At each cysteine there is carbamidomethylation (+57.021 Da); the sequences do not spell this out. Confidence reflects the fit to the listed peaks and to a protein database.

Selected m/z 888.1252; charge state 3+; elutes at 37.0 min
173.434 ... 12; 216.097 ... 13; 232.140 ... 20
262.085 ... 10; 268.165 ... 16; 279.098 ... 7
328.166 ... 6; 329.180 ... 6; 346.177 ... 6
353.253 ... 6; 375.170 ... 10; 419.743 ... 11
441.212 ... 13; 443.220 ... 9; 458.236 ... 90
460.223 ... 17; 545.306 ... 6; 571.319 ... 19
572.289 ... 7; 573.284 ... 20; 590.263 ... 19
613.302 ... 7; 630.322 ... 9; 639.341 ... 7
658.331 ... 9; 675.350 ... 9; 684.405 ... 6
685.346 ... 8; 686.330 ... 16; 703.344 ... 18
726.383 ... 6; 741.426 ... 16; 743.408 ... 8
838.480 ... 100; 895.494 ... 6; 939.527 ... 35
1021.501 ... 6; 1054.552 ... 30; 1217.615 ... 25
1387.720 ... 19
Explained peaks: y2 +GR (232.140); y4 +PE (458.236); y5 +I (571.319); y6 +L (684.405); y7 +G (741.426); y8 +P (838.480); y8^2 (419.743); y9 +T (939.527); y10 +D (1054.552); y11 +Y (1217.615); y13 +GL (1387.720); b2 +NT (216.097); b3 +L (329.180); b4 +N (443.220); b5 +M[Oxidation] (590.263); b6 +I (703.344); y4-NH3 (441.212); b6-CH4SO (639.341); a6 (675.350); int. NM[Oxidation] (262.085); int. PGL (268.165); int. YD (279.098); int. PFT-H2O (328.166); int. PFT (346.177); int. LNM[Oxidation] (375.170); int. PFTNIG (630.322)
Call: NTLNM[Oxidation]IPFTNIGLYDTPGLIPEGR
Confidence: confident
PTMs: oxidation on M5 | Chemical formula: C119H188N30O37S | Calculated mass: 2661.3472 Da | Mass error: +2.5 ppm | Backbone bonds with an ion: 15 of 23 | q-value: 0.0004 | Protein: Ribosome biogenesis GTPase YqeH (yqeH, D5RCM8) | Residues: 197-220 | Organism: Fusobacterium nucleatum | Residues the ladder does not order: N1-T2, P7-I11, G12-L13, P21-E22, G23-R24

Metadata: The sample material stems from Fusobacterium nucleatum subsp. nucleatum ATCC 23726. Sample conditions: strain: ATCC 23726. Proteolytic enzyme: trypsin. MS instrument: Orbitrap Fusion | fragmentation: HCD.